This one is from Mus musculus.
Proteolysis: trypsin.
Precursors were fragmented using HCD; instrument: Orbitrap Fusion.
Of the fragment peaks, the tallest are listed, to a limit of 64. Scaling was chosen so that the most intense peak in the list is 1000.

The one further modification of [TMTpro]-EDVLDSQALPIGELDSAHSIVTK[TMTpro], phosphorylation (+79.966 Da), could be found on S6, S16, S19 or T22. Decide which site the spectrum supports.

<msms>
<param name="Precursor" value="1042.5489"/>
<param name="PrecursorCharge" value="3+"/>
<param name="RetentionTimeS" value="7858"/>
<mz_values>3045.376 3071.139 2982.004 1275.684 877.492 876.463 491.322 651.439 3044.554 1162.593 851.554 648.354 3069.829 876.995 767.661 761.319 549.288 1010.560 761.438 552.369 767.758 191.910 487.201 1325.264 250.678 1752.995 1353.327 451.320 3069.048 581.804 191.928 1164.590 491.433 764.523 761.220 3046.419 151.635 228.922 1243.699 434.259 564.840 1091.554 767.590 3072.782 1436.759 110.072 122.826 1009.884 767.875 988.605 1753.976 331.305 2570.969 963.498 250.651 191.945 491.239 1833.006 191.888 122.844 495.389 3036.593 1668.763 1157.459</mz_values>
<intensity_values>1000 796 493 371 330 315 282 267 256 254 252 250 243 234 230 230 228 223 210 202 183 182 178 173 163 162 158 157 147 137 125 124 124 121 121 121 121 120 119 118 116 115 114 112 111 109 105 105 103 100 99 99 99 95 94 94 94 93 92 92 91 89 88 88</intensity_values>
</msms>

The assignment to S16 agrees with y5 at 851.554 and y6 at 988.605, while the assignment to S19 does not. Fits S16, not T22: y2 at 552.369, y3 at 651.439 and y5 at 851.554. A fit to b7 at 1091.554, b8 at 1162.593 and b9 at 1275.684 is obtained with S16 and not with S6. Result: site S16, [TMTpro]-EDVLDSQALPIGELDS[Phospho]AHSIVTK[TMTpro].

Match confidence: almost certain, 99%
Peak annotations: 1275.684 b9, 877.492 y14-H3PO4 2+ isotope, 876.463 b5, 651.439 y3, 1162.593 b8, 851.554 y5, 648.354 b3, 876.995 y14-H3PO4 2+, 549.288 b2, 761.438 b4, 552.369 y2, 1752.995 y14-H3PO4, 451.320 y1, 764.523 y4, 1243.699 y9-H3PO4, 434.259 b1, 564.840 y8-H3PO4 2+, 1091.554 b7, 1436.759 y10-H2O, 110.072 immonium H, 1009.884 parent-H3PO4 3+, 988.605 y6, 963.498 b6